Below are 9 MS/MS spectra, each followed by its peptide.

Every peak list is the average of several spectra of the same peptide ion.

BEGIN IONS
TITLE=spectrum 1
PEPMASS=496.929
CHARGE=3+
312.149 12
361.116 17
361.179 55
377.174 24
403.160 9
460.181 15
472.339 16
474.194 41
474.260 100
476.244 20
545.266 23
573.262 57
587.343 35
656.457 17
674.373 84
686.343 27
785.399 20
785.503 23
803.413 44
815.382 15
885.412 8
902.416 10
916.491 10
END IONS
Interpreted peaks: 361.116: int(C(+57.02)EA), 361.179: y(3), 403.160: b(3), 460.181: int(C(+57.02)EAV), 474.194: b(4), 474.260: y(4), 545.266: a(5), 573.262: b(5), 587.343: y(5), 674.373: y(6), 686.343: b(6), 785.399: y(7)-H2O, 803.413: y(7), 815.382: b(7), 902.416: b(8), 916.491: y(8)
Plausible peptides:
1. LC(+57.02)EAVLESIIGER (confidence 99%)
Modified residues: carbamidomethylation on C2
Theoretical neutral mass: 1487.7654 Da
Share of listed intensity explained: 82%
Protein: Chalcone--flavanone isomerase (CHI, Q08704)
Position in protein: 181-193
Stretches of unproven order: L1-E3, G11-R13

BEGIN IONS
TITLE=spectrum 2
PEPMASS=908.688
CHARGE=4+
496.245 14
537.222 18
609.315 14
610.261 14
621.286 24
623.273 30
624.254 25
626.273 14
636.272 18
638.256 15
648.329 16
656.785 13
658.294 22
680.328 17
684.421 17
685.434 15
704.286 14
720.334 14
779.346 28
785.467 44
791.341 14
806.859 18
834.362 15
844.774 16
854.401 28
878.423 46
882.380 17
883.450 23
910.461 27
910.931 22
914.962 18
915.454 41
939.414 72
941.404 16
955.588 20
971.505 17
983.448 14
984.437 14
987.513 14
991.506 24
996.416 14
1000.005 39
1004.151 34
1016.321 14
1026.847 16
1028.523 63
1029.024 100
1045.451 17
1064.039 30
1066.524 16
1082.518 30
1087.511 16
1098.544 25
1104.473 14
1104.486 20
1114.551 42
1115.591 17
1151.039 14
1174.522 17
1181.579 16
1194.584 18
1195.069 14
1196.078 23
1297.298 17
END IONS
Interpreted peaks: 537.222: b(4), 624.254: b(5), 684.421: y(6), 685.434: y(6) isotope, 785.467: y(7), 914.962: y(17) 2+, 939.414: b(8), 955.588: y(9), 971.505: y(18) 2+, 991.506: y(19)-NH3 2+, 1000.005: y(19) 2+, 1028.523: y(20) 2+, 1029.024: y(20) 2+ isotope, 1064.039: y(21) 2+, 1114.551: y(22) 2+, 1194.584: y(23) 2+, 1195.069: y(23) 2+ isotope
Plausible peptides:
1. IEMYSPAFYAAC(+57.02)TAGGIASC(+57.02)GLTHM(+15.99)AVTPLDLVK (confidence 90%)
Modified residues: carbamidomethylation on C12, carbamidomethylation on C20 and oxidation on M25
Theoretical neutral mass: 3630.7231 Da
Share of listed intensity explained: 39%
Stretches of unproven order: I1-Y4, P6-F8, Y9-A11, A18-M25, A26-V27, P29-K34

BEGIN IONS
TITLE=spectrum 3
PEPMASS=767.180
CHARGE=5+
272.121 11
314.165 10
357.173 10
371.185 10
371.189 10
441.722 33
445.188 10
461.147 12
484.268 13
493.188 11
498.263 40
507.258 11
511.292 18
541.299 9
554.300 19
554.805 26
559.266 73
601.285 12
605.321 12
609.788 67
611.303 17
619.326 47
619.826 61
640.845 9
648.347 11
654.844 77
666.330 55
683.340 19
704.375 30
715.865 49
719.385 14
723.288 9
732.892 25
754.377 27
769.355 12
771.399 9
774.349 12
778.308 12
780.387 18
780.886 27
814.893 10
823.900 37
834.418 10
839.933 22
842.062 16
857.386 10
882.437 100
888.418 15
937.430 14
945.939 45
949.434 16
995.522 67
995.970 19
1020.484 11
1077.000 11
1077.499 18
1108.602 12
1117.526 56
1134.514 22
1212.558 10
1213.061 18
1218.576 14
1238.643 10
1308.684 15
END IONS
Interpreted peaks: 272.121: int(GVD), 314.165: int(AQ(+0.98)I), 357.173: int(EAVG), 371.189: int(VGVD), 445.188: int(ESEV), 461.147: int(DESE), 493.188: int(DYVD), 511.292: y(4), 554.300: b(5), 559.266: y(10) 2+, 601.285: y(11)-NH3 2+, 609.788: y(11) 2+, 611.303: b(11)-NH3 2+, 619.826: b(11) 2+, 648.347: y(5), 666.330: y(12) 2+, 683.340: b(6), 715.865: y(13) 2+, 719.385: y(6), 754.377: b(7), 780.387: y(14) 2+, 780.886: y(14) 2+ isotope, 814.893: y(15)-H2O 2+, 823.900: y(15) 2+, 834.418: y(7), 888.418: y(16) 2+, 937.430: y(17)-NH3 2+, 945.939: y(17) 2+, 949.434: y(8), 1020.484: y(9), 1077.000: y(19) 2+, 1077.499: y(19) 2+ isotope, 1117.526: y(10), 1134.514: y(20) 2+, 1212.558: y(22) 2+, 1213.061: y(22) 2+ isotope, 1218.576: y(11), 1238.643: b(11)
Plausible peptides:
1. IGHFVEAQ(+0.98)ILEAVGVDYVDESEVLTPADDAHHINK (confidence 99%)
Modified residues: deamidation on Q8
Theoretical neutral mass: 3830.8639 Da
Share of listed intensity explained: 57%
Stretches of unproven order: I1-V5, Q8-E11, A12-V13, G14-V15, Y17-V18, H32-K35

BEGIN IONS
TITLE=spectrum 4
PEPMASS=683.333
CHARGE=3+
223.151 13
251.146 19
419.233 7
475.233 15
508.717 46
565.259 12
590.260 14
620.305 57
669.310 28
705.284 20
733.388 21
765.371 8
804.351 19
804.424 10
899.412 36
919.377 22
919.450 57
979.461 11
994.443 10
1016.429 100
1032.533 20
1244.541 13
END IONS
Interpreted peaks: 223.151: a(2), 251.146: b(2), 419.233: b(4), 475.233: y(3), 508.717: y(8) 2+, 565.259: y(9) 2+, 590.260: y(4), 620.305: b(6), 705.284: y(5), 733.388: b(7), 804.351: y(6), 804.424: b(8), 899.412: y(16) 2+, 919.377: y(7), 919.450: b(9), 1016.429: y(8), 1032.533: b(10), 1244.541: y(10)
Plausible peptides:
1. HLPASNLADLPDVDDHYR (confidence 99%)
Modified residues: none
Theoretical neutral mass: 2046.9759 Da
Share of listed intensity explained: 90%
Stretches of unproven order: H1-L2, P3-A4, S5-N6, H16-R18

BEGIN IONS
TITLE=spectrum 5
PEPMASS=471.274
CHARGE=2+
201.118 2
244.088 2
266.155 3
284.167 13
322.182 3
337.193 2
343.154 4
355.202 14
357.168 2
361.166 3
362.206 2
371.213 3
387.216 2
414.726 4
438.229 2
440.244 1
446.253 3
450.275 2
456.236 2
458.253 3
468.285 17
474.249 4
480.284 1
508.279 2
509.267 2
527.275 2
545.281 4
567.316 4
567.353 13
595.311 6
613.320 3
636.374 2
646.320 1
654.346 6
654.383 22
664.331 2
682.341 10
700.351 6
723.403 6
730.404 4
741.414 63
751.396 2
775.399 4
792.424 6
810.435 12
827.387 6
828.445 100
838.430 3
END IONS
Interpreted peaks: 201.118: b(2), 266.155: y(2)-H2O, 284.167: y(2), 322.182: int(IAH), 337.193: y(3)-H2O, 355.202: y(3), 357.168: b(4)-H2O, 361.166: int(SSSV), 362.206: y(7)-H2O 2+, 371.213: y(7) 2+, 387.216: int(SSVI), 414.726: y(8) 2+, 446.253: a(5), 450.275: y(4)-H2O, 456.236: b(5)-H2O, 468.285: y(4), 474.249: b(5), 567.353: y(5), 636.374: y(6)-H2O, 654.383: y(6), 723.403: y(7)-H2O, 741.414: y(7), 810.435: y(8)-H2O, 828.445: y(8)
Plausible peptides:
1. ISSSVIAHK (confidence 99%)
Modified residues: none
Theoretical neutral mass: 940.5342 Da
Share of listed intensity explained: 78%
Stretches of unproven order: H8-K9

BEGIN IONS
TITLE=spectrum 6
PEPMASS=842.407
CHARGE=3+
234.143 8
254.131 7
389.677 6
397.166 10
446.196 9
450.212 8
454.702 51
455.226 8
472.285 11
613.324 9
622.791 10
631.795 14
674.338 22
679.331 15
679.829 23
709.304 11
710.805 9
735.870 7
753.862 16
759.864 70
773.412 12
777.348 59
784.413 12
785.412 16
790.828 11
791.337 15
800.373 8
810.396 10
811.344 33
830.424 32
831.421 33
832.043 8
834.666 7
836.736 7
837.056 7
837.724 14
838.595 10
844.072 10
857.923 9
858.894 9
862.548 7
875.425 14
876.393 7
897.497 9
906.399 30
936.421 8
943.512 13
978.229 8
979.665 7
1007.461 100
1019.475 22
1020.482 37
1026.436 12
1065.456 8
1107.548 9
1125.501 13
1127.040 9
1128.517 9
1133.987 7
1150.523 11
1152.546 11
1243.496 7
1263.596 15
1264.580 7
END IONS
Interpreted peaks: 234.143: y(2), 397.166: b(7)-H2O 2+, 450.212: y(4), 454.702: b(8) 2+, 613.324: int(PGTLMI), 622.791: b(12)-H2O 2+, 631.795: b(12) 2+, 679.331: b(13)-H2O 2+, 679.829: b(13)-H2O 2+ isotope, 753.862: b(14) 2+, 759.864: y(14) 2+, 777.348: y(7), 810.396: b(15) 2+, 811.344: b(7), 857.923: y(16) 2+, 906.399: y(8), 1007.461: b(9), 1019.475: y(9), 1150.523: y(10), 1263.596: y(11), 1264.580: y(11) isotope
Plausible peptides:
1. HAPTMSWPVPGTLMIEPTESESK (confidence 90%)
Modified residues: none
Theoretical neutral mass: 2524.1978 Da
Share of listed intensity explained: 52%
Stretches of unproven order: H1-W7, P10-T12, P17-E19, S20-E21, S22-K23

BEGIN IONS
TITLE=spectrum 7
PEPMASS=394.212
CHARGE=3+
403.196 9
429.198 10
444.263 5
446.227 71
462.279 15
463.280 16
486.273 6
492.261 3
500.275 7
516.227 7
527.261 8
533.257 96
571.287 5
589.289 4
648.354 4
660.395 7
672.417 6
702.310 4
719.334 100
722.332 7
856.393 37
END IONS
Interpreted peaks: 429.198: y(4)-NH3, 444.263: b(4)-H2O, 446.227: y(4), 462.279: b(4), 516.227: y(5)-NH3, 533.257: y(5), 648.354: b(5), 702.310: y(6)-NH3, 719.334: y(6), 856.393: y(7)
Plausible peptides:
1. KPVHWSPSSR (confidence 90%)
Modified residues: none
Theoretical neutral mass: 1179.6149 Da
Share of listed intensity explained: 82%
Stretches of unproven order: K1-V3, P7-R10

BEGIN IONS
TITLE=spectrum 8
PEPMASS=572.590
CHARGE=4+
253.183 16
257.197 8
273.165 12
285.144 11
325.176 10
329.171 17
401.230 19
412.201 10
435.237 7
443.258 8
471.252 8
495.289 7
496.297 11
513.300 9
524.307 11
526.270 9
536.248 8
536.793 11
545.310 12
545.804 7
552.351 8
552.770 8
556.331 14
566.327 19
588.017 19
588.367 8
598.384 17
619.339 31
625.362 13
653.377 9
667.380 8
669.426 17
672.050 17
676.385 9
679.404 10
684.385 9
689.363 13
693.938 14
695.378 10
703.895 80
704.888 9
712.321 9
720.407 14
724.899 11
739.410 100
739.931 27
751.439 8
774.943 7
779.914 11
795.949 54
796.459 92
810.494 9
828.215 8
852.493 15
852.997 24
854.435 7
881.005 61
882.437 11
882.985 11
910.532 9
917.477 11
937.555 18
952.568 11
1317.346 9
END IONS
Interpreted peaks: 536.793: y(9)-NH3 2+, 545.310: y(9) 2+, 545.804: y(9) 2+ isotope, 566.327: b(7)-H2O, 625.362: y(17) 3+, 653.377: y(5), 679.404: b(8)-H2O, 695.378: y(12)-NH3 2+, 703.895: y(12) 2+, 739.410: y(13) 2+, 795.949: y(14) 2+, 796.459: y(14) 2+ isotope, 810.494: b(9), 852.493: y(15) 2+, 852.997: y(15) 2+ isotope, 881.005: y(16) 2+, 937.555: y(17) 2+, 952.568: y(8)
Plausible peptides:
1. IAAGTLGILAGLFHLSVRPPQR (confidence 90%)
Modified residues: none
Theoretical neutral mass: 2286.3325 Da
Share of listed intensity explained: 51%
Protein: Photosystem II CP47 reaction center protein (psbB, P05641)
Position in protein: 203-224
Stretches of unproven order: I1-T5, G11-F13, L15-V17, R18-R22

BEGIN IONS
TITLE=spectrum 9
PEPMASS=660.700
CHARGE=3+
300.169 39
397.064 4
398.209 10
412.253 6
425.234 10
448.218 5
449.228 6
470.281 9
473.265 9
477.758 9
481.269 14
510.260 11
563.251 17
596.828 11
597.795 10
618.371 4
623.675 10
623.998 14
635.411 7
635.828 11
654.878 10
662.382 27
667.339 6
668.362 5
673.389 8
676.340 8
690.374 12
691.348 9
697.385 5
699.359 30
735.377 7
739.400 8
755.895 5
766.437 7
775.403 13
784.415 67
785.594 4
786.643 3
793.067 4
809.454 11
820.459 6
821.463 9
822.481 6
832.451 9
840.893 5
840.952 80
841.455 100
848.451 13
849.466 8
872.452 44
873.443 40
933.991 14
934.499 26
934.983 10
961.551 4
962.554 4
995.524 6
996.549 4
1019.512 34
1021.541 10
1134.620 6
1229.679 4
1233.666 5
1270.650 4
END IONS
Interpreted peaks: 300.169: b(2), 398.209: int(HIF), 412.253: int(LGLQ), 425.234: int(PVLD), 448.218: y(3), 470.281: b(4), 481.269: b(8) 2+, 510.260: y(8) 2+, 563.251: y(4), 676.340: y(5), 690.374: y(11)-H2O 2+, 699.359: y(11) 2+, 755.895: y(12) 2+, 775.403: y(6), 784.415: y(13) 2+, 832.451: y(14)-NH3 2+, 840.952: y(14) 2+, 841.455: y(14) 2+ isotope, 848.451: b(7), 849.466: b(7) isotope, 872.452: y(7), 873.443: y(7) isotope, 933.991: y(15) 2+, 934.499: y(15) 2+ isotope, 961.551: b(8), 962.554: b(8) isotope, 1019.512: y(8)
Plausible peptides:
1. IWLGLQHIFPVLDWSR (confidence 99%)
Modified residues: none
Theoretical neutral mass: 1979.0781 Da
Share of listed intensity explained: 69%
Stretches of unproven order: Q6-H7, W14-R16

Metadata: The analysed material came from Zea mays. Fragmentation by CID.